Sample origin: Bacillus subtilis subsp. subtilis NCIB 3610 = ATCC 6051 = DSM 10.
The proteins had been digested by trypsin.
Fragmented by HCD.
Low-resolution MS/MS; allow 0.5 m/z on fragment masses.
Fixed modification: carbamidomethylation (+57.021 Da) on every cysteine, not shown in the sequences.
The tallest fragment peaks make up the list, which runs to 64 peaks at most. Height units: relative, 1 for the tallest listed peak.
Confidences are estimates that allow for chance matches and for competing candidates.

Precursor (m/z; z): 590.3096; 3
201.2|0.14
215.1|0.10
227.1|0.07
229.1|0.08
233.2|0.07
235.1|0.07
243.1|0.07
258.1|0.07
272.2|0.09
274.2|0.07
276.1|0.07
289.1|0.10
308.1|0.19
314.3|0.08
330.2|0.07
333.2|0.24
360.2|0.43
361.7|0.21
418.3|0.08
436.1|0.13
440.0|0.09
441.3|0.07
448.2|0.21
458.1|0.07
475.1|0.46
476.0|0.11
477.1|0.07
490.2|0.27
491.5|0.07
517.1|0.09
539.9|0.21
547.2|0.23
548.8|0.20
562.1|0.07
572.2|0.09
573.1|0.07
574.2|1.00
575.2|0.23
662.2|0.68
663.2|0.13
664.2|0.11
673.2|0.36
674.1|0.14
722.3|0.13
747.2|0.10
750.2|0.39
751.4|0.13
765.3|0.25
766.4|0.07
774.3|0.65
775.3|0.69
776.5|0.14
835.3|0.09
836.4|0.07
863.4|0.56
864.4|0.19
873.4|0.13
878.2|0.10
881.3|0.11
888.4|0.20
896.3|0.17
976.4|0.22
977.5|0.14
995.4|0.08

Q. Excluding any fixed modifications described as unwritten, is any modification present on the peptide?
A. No reportable modification.

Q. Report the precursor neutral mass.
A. 1767.907 Da, where the mass equals 3 times (m/z − 1.00728).

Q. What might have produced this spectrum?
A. EAGIHPYILLDVDGEK (firm)

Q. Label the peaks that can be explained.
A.
m/z 201.2: b2
m/z 274.2: y5^2
m/z 276.1: y2
m/z 333.2: y3
m/z 441.3: b8^2
m/z 448.2: y4
m/z 490.2: b5-H2O
m/z 547.2: y5
m/z 662.2: y6
m/z 663.2: y6+i
m/z 750.2: b7-H2O
m/z 751.4: b7-H2O+i
m/z 775.3: y7
m/z 776.5: y7+i
m/z 863.4: b8-H2O
m/z 864.4: b8-H2O+i
m/z 881.3: b8
m/z 888.4: y8

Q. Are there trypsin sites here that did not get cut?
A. No missed sites.

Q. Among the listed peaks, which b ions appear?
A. b2 and b8.

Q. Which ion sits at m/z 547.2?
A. Assignment for m/z 547.2: y5, i.e. the last 5 residues (VDGEK), charge 1+.